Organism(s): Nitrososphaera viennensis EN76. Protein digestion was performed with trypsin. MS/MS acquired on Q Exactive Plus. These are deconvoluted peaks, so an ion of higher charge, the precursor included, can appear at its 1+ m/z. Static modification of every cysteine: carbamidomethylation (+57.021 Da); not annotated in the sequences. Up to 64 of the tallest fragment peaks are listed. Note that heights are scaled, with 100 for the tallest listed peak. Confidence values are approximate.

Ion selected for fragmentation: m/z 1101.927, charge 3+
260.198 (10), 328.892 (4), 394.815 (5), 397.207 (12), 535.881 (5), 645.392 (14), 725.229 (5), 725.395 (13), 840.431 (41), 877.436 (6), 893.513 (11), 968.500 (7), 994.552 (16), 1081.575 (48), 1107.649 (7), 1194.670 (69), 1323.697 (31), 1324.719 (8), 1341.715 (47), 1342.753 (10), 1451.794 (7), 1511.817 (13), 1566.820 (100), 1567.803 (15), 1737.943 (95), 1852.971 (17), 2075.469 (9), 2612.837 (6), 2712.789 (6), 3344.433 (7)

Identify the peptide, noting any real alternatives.
NVNRLQDAGLIEKDPEGIFSLTTFGNTIIK
Confidence: firm, 99%

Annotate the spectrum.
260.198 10 y2
328.892 4 ?
394.815 5 ?
397.207 12 PEGI internal
535.881 5 ?
645.392 14 y6
725.229 5 ?
725.395 13 b6
840.431 41 b7
877.436 6 ?
893.513 11 y8
968.500 7 b9
994.552 16 y9
1081.575 48 b10
1107.649 7 y10
1194.670 69 b11
1323.697 31 b12
1324.719 8 y12-NH3
1341.715 47 y12
1342.753 10 ?
1451.794 7 b13
1511.817 13 y14
1566.820 100 b14
1567.803 15 ?
1737.943 95 y16
1852.971 17 y17
2075.469 9 ?
2612.837 6 ?
2712.789 6 ?
3344.433 7 ?

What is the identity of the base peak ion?
m/z 1566.820 is b14: the first 14 residues (NVNRLQDAGLIEKD), charge 1+.